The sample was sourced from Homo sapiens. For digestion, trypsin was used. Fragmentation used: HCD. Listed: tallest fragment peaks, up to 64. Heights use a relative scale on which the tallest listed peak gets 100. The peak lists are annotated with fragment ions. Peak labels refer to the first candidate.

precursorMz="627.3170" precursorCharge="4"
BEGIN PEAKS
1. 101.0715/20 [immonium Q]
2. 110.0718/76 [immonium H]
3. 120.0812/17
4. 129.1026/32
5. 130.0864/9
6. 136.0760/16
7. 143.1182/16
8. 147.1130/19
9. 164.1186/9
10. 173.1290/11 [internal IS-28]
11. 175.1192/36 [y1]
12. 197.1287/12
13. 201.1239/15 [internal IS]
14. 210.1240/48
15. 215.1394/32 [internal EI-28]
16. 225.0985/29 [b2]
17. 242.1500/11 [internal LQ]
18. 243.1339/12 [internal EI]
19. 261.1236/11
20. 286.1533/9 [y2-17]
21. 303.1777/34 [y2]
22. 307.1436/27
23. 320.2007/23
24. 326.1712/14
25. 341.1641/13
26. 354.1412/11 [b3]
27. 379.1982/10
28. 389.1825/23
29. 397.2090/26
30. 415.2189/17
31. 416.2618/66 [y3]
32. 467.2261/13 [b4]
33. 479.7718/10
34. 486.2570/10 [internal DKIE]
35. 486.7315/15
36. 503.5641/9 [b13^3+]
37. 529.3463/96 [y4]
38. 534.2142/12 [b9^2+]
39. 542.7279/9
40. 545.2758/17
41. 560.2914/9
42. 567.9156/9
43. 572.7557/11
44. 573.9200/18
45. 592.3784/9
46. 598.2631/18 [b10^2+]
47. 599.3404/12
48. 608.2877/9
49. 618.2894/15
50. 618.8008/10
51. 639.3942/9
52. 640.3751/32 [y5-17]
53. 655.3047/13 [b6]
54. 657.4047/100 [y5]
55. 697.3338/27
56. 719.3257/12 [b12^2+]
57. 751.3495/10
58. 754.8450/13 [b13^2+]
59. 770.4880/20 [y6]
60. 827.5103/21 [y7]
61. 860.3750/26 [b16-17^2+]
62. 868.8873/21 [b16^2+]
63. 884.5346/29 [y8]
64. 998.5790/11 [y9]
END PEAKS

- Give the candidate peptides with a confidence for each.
  1) HSEISTHC(cam)DKIEANGGLQLLQR | 0.99

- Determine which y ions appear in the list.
  y1, y2, y3, y4, y5, y6, y7, y8 and y9.

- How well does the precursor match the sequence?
  The theoretical m/z is 627.3171, which gives an error of -0.2 ppm.

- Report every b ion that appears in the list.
  b2, b3, b4, b6, b9, b10, b12, b13 and b16.

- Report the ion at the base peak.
  The peak at m/z 657.4047 comes from y5, that is, the last 5 residues (QLLQR), charge 1+.